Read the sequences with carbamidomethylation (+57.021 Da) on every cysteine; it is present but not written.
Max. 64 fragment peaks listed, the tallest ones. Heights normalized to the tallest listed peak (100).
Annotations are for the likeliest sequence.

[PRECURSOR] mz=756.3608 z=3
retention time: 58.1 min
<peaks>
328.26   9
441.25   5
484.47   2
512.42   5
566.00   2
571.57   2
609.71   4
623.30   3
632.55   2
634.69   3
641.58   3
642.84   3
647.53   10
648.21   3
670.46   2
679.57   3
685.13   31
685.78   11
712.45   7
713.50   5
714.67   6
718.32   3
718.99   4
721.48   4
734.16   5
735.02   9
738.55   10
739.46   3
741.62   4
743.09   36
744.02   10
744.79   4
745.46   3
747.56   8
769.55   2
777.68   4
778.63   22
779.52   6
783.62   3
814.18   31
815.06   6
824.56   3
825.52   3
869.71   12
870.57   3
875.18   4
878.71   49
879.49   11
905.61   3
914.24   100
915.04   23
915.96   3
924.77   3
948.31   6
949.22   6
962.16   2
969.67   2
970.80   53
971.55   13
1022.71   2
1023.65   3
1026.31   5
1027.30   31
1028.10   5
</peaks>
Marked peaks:
743.09: y12^2
778.63: y13^2
814.18: y14^2
878.71: y15^2
914.24: y16^2
970.80: y17^2
647.53: y17^3
1027.30: y18^2
685.13: y18^3
328.26: b3
441.25: b4
512.42: b5
712.45: b7
623.30: b6-H2O
869.71: y15-H2O^2 or y15-NH3^2
Suggested sequence: DVLLAEAAGCHYHVCHVSTK (very high)
Modifications: only the fixed ones | Molecular formula: C97H151N29O30S2 | Theoretical neutral mass: 2266.0623 Da | Precursor mass error: -0.8 ppm | Matched intensity: 63% | Bond coverage: 7 of 19 | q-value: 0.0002 | Protein match: Dihydroorotase (pyrC, P65905) | Protein positions: 215-234

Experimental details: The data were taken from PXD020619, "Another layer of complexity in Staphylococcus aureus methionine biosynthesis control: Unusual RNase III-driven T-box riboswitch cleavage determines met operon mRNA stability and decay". This one is from Staphylococcus aureus subsp. aureus str. Newman. Digestion enzyme: trypsin. For these spectra the fragmentation method was CID. Fragment m/z values are accurate only to about 0.5.